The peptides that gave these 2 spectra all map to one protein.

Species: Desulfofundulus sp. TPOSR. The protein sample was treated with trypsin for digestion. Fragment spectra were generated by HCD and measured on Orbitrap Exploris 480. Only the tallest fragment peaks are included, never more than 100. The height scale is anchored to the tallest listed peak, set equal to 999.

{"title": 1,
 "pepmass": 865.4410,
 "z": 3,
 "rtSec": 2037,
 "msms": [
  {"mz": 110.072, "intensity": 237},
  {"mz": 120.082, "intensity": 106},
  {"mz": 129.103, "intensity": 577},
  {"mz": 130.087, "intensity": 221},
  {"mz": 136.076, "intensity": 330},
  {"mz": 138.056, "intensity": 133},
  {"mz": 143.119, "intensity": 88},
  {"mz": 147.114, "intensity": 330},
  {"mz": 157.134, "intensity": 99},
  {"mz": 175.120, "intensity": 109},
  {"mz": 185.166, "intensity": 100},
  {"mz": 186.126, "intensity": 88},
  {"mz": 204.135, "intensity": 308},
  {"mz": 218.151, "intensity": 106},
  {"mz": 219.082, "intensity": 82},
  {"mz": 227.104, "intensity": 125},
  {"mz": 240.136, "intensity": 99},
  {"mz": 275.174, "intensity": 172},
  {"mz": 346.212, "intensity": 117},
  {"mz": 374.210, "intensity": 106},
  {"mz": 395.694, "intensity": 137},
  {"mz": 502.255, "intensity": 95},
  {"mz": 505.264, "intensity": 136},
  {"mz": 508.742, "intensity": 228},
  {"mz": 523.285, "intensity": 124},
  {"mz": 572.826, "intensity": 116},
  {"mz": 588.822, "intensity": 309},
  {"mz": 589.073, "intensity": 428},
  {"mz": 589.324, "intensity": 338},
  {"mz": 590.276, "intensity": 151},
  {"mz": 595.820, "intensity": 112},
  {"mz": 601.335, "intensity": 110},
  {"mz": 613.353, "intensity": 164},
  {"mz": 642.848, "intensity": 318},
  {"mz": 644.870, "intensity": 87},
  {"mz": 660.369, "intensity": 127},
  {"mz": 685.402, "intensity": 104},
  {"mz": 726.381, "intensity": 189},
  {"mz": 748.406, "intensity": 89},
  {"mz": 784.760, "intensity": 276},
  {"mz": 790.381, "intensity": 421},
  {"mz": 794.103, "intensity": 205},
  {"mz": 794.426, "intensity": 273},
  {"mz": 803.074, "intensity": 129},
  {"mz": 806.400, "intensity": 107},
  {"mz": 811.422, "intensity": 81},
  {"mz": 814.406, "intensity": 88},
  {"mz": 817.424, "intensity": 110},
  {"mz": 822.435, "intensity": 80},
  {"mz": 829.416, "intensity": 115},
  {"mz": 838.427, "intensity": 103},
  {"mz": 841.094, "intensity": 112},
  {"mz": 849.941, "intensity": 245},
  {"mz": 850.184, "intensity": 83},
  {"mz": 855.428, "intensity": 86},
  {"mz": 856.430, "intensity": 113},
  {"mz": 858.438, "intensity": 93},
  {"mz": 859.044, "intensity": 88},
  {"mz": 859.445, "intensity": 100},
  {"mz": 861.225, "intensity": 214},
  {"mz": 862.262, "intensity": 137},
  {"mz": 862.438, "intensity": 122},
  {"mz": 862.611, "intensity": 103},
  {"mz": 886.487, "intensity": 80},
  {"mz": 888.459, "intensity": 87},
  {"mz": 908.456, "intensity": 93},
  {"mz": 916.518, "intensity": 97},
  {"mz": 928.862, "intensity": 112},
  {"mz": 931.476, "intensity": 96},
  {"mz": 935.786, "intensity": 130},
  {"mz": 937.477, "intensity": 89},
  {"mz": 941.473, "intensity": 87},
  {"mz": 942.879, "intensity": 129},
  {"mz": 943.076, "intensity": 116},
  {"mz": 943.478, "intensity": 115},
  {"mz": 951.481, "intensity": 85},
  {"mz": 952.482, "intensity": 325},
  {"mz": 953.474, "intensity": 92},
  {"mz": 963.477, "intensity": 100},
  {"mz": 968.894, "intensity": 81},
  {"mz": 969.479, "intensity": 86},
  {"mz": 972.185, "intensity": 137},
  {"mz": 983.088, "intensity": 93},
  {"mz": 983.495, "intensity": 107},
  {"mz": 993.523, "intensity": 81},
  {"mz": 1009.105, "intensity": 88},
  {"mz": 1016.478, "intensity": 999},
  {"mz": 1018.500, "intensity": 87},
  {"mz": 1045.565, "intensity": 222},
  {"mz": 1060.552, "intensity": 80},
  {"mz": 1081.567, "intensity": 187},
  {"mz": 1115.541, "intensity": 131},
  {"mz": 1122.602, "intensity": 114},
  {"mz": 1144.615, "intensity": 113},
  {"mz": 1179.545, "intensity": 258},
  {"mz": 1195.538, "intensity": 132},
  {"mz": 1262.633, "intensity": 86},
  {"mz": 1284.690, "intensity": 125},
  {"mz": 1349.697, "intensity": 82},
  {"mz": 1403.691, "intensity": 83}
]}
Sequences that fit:
- M[+15.9949]LLEKTIAEVGTLYPEPM[+15.9949]AEAQK: very high
Matched peaks: 147.114 y1, 275.174 y2, 346.212 y3, 790.381 y7, 395.694 y7(2+), 1016.478 y9, 508.742 y9(2+), 1179.545 y10, 590.276 y10(2+), 374.210 b3, 916.518 b8, 1045.565 b9, 523.285 b9(2+), 1144.615 b10, 572.826 b10(2+), 601.335 b11(2+), 1060.552 b19(2+), 129.103 y1-18, 130.087 y1-17, 726.381 y7-64, 855.428 y8-64, 952.482 y9-64, 1115.541 y10-64, 613.353 b5-18, 1284.690 b12-18, 642.848 b12-18(2+), 859.445 prec-18(3+), 136.076 immonium Y

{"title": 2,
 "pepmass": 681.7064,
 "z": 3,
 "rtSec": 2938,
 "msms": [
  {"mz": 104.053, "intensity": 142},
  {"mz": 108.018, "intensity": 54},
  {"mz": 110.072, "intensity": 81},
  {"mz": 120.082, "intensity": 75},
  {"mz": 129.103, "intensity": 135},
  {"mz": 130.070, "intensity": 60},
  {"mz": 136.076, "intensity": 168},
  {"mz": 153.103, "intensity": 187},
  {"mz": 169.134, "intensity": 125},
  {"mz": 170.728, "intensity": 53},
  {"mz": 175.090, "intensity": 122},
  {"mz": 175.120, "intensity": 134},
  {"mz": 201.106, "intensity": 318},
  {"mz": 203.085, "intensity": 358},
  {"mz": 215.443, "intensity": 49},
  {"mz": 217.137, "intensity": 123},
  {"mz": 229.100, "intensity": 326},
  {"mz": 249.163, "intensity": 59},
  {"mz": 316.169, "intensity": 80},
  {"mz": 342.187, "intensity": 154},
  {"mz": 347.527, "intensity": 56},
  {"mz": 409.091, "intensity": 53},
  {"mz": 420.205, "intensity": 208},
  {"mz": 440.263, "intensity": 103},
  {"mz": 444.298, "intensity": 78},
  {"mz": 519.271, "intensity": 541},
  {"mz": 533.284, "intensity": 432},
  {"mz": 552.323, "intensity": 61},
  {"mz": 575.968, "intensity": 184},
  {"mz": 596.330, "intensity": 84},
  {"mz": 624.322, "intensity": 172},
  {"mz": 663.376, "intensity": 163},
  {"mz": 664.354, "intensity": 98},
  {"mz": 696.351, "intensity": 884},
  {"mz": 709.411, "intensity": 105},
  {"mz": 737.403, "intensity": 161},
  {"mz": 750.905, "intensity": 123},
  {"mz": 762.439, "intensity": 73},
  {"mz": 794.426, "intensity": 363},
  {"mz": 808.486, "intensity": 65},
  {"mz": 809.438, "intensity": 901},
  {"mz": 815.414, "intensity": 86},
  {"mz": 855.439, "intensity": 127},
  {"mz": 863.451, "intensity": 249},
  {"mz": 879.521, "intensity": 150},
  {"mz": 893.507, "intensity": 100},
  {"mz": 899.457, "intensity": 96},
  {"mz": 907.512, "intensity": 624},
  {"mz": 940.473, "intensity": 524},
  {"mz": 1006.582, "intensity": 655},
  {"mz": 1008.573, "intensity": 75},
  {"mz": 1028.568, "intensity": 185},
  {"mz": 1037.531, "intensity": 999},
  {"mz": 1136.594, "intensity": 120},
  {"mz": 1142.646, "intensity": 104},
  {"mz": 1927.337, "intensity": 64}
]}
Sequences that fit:
- LMLEHLGLVPMLYLNMR: very high
Matched peaks: 175.120 y1, 420.205 y3, 533.284 y4, 696.351 y5, 809.438 y6, 940.473 y7, 1037.531 y8, 519.271 y8(2+), 1136.594 y9, 624.322 b5, 737.403 b6, 794.426 b7, 907.512 b8, 1006.582 b9, 552.323 b10(2+), 217.137 a2, 709.411 a6, 879.521 a8, 201.106 internal PM-28, 229.100 internal PM, 342.187 internal PML, 104.053 immonium M, 110.072 immonium H, 136.076 immonium Y

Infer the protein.
Nicotinate-nucleotide--dimethylbenzimidazole phosphoribosyltransferase (cobT, A0A1M6EZJ1, Desulfofundulus thermosubterraneus).

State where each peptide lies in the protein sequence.
MLLEKTIAEVGTLYPEPMAEAQK (1-23), LMLEHLGLVPMLYLNMR (297-313).

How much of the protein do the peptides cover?
covered=40; length=355 residues; coverage=11%